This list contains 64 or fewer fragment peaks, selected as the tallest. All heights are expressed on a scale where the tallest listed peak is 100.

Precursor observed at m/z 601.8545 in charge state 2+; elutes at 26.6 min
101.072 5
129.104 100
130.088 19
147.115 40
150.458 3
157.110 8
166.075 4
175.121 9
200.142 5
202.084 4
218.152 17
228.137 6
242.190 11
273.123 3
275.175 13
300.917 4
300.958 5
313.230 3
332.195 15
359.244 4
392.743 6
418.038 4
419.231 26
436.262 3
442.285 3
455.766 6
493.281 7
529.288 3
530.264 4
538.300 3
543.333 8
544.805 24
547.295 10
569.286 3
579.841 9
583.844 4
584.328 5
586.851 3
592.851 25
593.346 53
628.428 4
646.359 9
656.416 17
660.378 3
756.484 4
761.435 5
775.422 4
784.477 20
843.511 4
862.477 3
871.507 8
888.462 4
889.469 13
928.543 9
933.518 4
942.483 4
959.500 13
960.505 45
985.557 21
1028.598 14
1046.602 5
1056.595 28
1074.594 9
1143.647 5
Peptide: RLATTIQSGGAK
Confidence: 99%
Modifications: none
Bonds covered: 11 of 11
Protein: NADH-dependent flavin oxidoreductase (KII88_00610, A0AB35FWR2)
Position in protein: 89-100
Taxon: Leuconostoc gelidum
Order taken from the database: none
Peaks accounted for: y(1) +K at 147.12, y(2) +A at 218.15, y(3) +G at 275.18, y(4) +G at 332.20, y(5) +S at 419.23, y(6) +Q at 547.30, y(7) +I at 660.38, y(8) +T at 761.44, y(9) +T at 862.48, y(10) +A at 933.52, y(11) +L at 1046.60, b(4) at 442.29, b(5) +T at 543.33, b(6) +I at 656.42, b(7) +Q at 784.48, b(7)^2 at 392.74, b(8) +S at 871.51, b(8)^2 at 436.26, b(9) +G at 928.54, b(10) +G at 985.56, b(10)^2 at 493.28, b(11) +A at 1056.60, y(1)-H2O at 129.10, y(1)-NH3 at 130.09, y(2)-H2O at 200.14, y(6)-H2O at 529.29, y(6)-NH3 at 530.26, y(11)-H2O at 1028.60, b(9)-H2O^2 at 455.77, a(6) at 628.43, a(7) at 756.48, a(8) at 843.51, parent-H2O^2 at 592.85, parent-NH3^2 at 593.35, int(SGG) at 202.08, int(QSG) at 273.12, immonium Q at 101.07
Probable co-eluting peptide: LKANQTGEALR (2+), giving y(1) at 175.12, b(2) at 242.19, b(3) at 313.23, y(3) at 359.24, y(6) at 646.36, y(8) at 888.46, y(9) at 959.50

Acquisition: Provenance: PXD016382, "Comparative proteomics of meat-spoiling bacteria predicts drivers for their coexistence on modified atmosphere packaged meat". Recorded for this sample: material: bacterial cells; medium: meat simulation medium; time: exponential growth phase. Proteins were proteolysed with trypsin. Fragmentation: HCD; instrument: Q Exactive HF-X.